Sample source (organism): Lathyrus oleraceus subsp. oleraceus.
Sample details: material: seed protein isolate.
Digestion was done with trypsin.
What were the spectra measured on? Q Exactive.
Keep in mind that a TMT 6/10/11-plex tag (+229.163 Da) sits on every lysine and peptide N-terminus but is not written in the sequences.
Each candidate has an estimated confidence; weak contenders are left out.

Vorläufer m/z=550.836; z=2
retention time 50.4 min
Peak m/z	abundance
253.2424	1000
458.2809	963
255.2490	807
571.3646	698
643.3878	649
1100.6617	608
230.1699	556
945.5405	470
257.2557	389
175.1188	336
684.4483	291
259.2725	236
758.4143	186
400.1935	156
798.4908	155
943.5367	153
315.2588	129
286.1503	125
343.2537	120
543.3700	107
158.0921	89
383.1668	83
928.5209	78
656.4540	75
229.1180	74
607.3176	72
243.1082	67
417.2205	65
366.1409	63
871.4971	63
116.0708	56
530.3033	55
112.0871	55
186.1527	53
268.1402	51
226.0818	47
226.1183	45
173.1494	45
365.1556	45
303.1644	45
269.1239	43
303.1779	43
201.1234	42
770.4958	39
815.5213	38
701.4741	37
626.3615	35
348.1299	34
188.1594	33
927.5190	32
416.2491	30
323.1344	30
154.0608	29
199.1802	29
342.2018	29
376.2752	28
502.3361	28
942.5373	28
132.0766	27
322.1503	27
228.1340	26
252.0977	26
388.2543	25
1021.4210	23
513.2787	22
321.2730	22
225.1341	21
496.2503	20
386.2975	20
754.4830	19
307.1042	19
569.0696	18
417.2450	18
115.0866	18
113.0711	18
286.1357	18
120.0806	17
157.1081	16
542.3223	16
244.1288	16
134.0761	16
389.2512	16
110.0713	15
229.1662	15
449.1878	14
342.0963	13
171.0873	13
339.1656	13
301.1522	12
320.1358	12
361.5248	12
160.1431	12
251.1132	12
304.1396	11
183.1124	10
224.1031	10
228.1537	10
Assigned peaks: 175.1188 -> y1, 303.1779 -> y2, 417.2205 -> y3, 530.3033 -> y4, 643.3878 -> y5, 758.4143 -> y6, 343.2537 -> b1, 458.2809 -> b2, 571.3646 -> b3, 684.4483 -> b4, 798.4908 -> b5, 157.1081 -> y1-H2O, 158.0921 -> y1-NH3, 286.1503 -> y2-NH3, 400.1935 -> y3-NH3, 513.2787 -> y4-NH3, 626.3615 -> y5-NH3, 315.2588 -> a1, 543.3700 -> a3, 656.4540 -> a4, 770.4958 -> a5, 542.3223 -> precursor-NH3 2+, 1100.6617 -> precursor, 342.2018 -> int. DLL, 112.0871 -> immonium R-NH3, 230.1699 -> cleaved tag
Rank 1: IDLLNQR (prob. 99%)
Modifications: only the fixed ones
Elemental formula: C45[13C]4H86N13[15N]O14
Theoretical neutral mass: 1099.6552 Da
Matched intensity: 53%
Bonds covered: 6 of 6
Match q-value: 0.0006
Protein match: Endoplasmic reticulum transmembrane protein (KIW84_070297, A0A9D4VGC5)
Protein positions: 141-147
Stretches of unproven order: none